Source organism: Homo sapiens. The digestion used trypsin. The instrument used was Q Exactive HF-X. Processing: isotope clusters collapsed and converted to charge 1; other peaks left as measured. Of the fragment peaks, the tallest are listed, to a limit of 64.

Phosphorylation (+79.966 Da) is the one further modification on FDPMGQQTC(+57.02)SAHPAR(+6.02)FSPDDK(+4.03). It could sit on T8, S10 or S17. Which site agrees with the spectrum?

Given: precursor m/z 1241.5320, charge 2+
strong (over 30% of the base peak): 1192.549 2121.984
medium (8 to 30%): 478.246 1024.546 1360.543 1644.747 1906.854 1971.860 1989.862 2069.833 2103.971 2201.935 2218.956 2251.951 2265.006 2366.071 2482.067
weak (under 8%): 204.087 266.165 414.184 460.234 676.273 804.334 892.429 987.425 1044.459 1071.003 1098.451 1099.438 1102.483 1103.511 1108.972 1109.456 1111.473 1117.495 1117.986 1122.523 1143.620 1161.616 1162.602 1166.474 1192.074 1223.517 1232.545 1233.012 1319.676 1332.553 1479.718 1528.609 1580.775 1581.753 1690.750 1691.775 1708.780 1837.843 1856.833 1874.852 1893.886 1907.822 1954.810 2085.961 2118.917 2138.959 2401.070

S17 fits y9 at 1122.523, b12 at 1360.543 and b15 at 1690.750; the alternative, S10, fails to. There is a fit between y9 at 1122.523, b12 at 1360.543 and b15 at 1690.750 and S17, and none between y9 at 1122.523, b12 at 1360.543 and b15 at 1690.750 and T8. The site is S17: FDPMGQQTC(+57.02)SAHPAR(+6.02)FS(+79.97)PDDK(+4.03).

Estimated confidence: 0.99
Labelled peaks:
y2	266.165
y4	478.246
y9	1122.523
b6	676.273
b7	804.334
b12	1360.543
b15	1690.750
b20^2+	1166.474
y4-18	460.234
y9-98	1024.546
y10-98	1161.616
y12-98	1319.676
y13-98	1479.718
y17-98	1893.886
y17-18^2+	987.425
y19-98	2121.984
y19-18	2201.935
b17-98	1906.854
b19-98	2118.917
a12	1332.553
precursor-98^2+	1192.549
precursor-17^2+	1233.012
precursor	2482.067
int. PMGQ	414.184